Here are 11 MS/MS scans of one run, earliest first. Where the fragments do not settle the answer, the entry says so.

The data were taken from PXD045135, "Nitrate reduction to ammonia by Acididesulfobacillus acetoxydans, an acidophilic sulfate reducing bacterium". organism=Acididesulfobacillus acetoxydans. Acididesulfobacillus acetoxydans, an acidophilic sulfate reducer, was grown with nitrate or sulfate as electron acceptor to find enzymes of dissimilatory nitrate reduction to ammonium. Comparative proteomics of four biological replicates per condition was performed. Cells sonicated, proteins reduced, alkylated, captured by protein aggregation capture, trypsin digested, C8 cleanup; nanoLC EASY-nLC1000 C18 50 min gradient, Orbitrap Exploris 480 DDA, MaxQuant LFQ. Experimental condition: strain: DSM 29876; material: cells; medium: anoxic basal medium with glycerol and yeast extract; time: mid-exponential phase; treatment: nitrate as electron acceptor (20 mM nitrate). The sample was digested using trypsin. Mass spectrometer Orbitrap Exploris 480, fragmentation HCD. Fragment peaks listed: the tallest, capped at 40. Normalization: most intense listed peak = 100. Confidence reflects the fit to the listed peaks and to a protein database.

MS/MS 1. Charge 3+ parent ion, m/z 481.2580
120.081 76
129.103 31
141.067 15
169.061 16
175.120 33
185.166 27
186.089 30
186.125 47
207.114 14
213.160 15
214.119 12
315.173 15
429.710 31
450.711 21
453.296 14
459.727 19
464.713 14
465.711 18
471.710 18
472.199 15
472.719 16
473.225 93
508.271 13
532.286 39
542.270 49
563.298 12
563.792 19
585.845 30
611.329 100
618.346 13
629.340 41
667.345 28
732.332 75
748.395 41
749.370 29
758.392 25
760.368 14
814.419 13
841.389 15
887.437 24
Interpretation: ANLQKE[-18.0106]FPSGNVR
Certainty: likely, 75%
Observed mass: 1440.752 Da
Labelled peaks:
- 120.081: immonium F
- 169.061: b2-NH3
- 175.120: y1
- 186.089: b2
- 315.173: y6^2
- 508.271: y9^2
- 532.286: y5
- 563.298: y10-H2O^2
- 563.792: y10-NH3^2
- 611.329: y6-H2O
- 629.340: y6
- 758.392: y7-H2O
- 887.437: y8

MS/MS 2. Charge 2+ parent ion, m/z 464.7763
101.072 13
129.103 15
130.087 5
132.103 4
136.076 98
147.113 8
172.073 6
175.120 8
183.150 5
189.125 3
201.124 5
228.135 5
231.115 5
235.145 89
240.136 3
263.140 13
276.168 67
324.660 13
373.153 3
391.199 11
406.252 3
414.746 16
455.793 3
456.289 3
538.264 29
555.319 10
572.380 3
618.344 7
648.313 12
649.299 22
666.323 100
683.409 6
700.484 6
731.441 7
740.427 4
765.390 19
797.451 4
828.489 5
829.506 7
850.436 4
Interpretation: GKRPLMGGL
Certainty: possible, 55%
Observed mass: 927.538 Da
Labelled peaks:
- 132.103: y1
- 189.125: y2
- 228.135: y3-H2O
- 683.409: b6
- 740.427: b7
- 797.451: b8

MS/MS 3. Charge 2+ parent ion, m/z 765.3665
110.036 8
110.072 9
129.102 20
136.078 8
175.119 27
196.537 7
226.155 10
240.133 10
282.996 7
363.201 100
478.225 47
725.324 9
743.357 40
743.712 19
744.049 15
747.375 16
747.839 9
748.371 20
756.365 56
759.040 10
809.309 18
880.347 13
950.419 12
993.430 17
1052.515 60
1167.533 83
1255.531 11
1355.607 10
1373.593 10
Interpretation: unidentified
Observed mass: 1528.718 Da

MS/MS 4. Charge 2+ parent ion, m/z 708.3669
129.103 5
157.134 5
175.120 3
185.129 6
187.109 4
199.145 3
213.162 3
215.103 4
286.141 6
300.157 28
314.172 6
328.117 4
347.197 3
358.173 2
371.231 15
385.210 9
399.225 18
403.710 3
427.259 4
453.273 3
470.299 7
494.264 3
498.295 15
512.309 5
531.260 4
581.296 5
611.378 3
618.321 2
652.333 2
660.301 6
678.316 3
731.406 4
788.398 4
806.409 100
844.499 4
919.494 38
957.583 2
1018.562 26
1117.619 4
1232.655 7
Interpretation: DPDMLLIADERK
Certainty: likely, 80%
Observed mass: 1414.719 Da
Labelled peaks:
- 129.103: y1-H2O
- 328.117: b3
- 618.321: y5
- 731.406: y6
- 844.499: y7
- 957.583: y8

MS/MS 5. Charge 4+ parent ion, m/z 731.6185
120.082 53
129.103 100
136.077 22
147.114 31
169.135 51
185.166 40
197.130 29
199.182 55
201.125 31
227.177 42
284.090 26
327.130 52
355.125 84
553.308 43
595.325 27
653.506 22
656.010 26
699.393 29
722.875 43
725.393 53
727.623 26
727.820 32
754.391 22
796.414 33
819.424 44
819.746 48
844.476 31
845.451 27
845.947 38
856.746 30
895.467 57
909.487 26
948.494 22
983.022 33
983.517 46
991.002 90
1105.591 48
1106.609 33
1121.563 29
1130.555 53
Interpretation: [-18.0106]-EGDALPVSAFSGREDGTFPLGTAAYEKR
Certainty: unlikely, 30%
Observed mass: 2922.445 Da
Labelled peaks:
- 120.082: immonium F
- 136.077: immonium Y
- 284.090: b3
- 327.130: a4
- 355.125: b4
- 553.308: y10^2
- 595.325: y4
- 754.391: y14-H2O^2
- 819.424: y23^3
- 895.467: y8
- 1105.591: y10
- 1121.563: y21-H2O^2
- 1130.555: y21^2

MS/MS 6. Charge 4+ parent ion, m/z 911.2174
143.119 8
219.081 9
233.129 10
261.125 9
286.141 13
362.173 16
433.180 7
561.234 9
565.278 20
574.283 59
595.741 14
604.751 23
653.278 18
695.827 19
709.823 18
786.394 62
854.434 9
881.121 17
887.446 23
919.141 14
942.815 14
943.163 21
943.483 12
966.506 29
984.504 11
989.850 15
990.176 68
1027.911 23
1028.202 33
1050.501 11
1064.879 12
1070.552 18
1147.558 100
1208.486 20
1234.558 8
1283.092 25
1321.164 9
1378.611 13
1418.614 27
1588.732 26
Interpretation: DVAM[+15.9949]QIAAANPQYVSREDVPAEVLQHNKDIFR with an M+1 precursor
Certainty: possible, 50%
Observed mass: 3640.840 Da (M+1 peak)
Labelled peaks:
- 286.141: b3
- 433.180: b4
- 561.234: b5
- 887.446: b9
- 989.850: y26^3
- 990.176: y26^3 13C

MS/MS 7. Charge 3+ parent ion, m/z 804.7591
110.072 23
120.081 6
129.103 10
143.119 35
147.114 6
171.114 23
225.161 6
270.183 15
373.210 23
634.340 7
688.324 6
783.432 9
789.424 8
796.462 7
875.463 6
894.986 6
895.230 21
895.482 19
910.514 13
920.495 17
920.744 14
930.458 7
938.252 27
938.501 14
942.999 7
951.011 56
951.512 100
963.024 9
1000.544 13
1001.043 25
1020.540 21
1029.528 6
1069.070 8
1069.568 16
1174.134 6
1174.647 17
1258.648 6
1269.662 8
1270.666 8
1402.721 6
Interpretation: unidentified
Observed mass: 2411.255 Da

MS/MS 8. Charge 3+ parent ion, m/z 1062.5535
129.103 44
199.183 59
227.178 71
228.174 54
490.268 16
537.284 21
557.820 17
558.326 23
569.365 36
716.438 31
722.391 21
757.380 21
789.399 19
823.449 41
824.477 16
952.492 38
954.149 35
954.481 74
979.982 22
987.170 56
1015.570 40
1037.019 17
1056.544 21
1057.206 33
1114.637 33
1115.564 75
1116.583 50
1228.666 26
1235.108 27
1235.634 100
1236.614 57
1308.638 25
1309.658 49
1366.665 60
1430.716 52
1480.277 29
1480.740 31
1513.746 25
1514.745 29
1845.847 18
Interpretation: LIVKDFPAMVIIDSEGNNLYETGKAQYR with an M+1 precursor
Certainty: possible, 45%
Competing matches: LIVKDFPAMVIIDSEGN[+0.9840]NLYETGKAQYR, unlikely, 10%; LIVKDFPAMVIIDSEGNN[+0.9840]LYETGKAQYR, unlikely, 10%
Observed mass: 3184.639 Da (M+1 peak)
Labelled peaks (first sequence):
- 199.183: a2
- 227.178: b2
- 490.268: int(VKDF)
- 537.284: y4
- 557.820: b10^2
- 558.326: b10^2 13C
- 569.365: b5
- 716.438: b6
- 722.391: y6
- 757.380: y13^2
- 823.449: y7
- 952.492: y8
- 1015.570: b9
- 1056.544: precursor-NH3^3
- 1114.637: b10
- 1115.564: y9
- 1235.108: y22^2
- 1308.638: y23^2
- 1513.746: y13
- 1514.745: y13 13C

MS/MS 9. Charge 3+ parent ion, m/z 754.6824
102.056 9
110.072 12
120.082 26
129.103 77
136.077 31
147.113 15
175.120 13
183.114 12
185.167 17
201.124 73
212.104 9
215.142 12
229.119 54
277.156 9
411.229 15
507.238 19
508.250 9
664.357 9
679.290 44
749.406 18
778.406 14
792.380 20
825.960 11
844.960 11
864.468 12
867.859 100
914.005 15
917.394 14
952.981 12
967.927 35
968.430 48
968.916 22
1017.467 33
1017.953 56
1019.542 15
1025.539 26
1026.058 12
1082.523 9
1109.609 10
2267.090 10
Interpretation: VEVTVPEEYMGDVIGDMNSR with a sodium ion in place of a proton (+21.982 Da) (unlocalised)
Certainty: possible, 40%
Observed mass: 2261.025 Da
Labelled peaks:
- 102.056: immonium E
- 136.077: immonium Y
- 175.120: y1
- 201.124: a2
- 229.119: b2
- 411.229: b4-H2O
- 507.238: y4
- 679.290: y6
- 792.380: y7
- 867.859: y15^2
- 917.394: y16^2
- 967.927: y17^2
- 968.430: y17^2 13C
- 1017.467: y18^2

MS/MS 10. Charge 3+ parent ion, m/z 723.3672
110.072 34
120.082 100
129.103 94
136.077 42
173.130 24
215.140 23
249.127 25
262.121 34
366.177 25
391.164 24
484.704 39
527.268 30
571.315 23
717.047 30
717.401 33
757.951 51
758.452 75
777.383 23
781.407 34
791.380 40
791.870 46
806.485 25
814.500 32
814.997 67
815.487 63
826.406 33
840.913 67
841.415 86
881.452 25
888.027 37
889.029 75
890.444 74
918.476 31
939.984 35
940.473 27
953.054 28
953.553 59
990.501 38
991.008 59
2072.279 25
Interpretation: TSTVVVGGDNLLPFLHFEGK, carrying a calcium ion in place of two protons (+37.947 Da) at an undetermined site
Certainty: possible, 40%
Observed mass: 2167.080 Da
Labelled peaks:
- 110.072: immonium H
- 120.082: immonium F
- 129.103: y1-H2O
- 791.380: y14^2
- 840.913: y15^2
- 841.415: y15^2 13C
- 890.444: y16^2
- 939.984: y17^2
- 990.501: y18^2
- 991.008: y18^2 13C

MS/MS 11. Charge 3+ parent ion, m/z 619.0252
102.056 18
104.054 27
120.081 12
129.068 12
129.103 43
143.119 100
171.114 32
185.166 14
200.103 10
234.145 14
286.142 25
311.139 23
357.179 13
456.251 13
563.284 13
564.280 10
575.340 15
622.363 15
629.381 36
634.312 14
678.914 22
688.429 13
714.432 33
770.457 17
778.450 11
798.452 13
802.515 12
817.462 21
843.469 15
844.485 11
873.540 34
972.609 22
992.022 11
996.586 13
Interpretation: GIEQAVDAVVAELK[+14.0157]AISK
Certainty: possible, 50%
Competing matches: GIEQAVDAVVAE[+14.0157]LKAISK, unlikely, 35%
Localization is not certain.
Organism: Acididesulfobacillus acetoxydans; Observed mass: 1854.054 Da
Labelled peaks (first sequence):
- 102.056: immonium E
- 129.103: y1-H2O
- 143.119: a2
- 171.114: b2
- 200.103: int(QA)
- 234.145: y2
- 286.142: int(AVD)
- 357.179: int(AVDA)
- 629.381: y12^2
- 678.914: y13^2
- 714.432: y14^2
- 778.450: y15^2
- 802.515: y7
- 873.540: y8
- 972.609: y9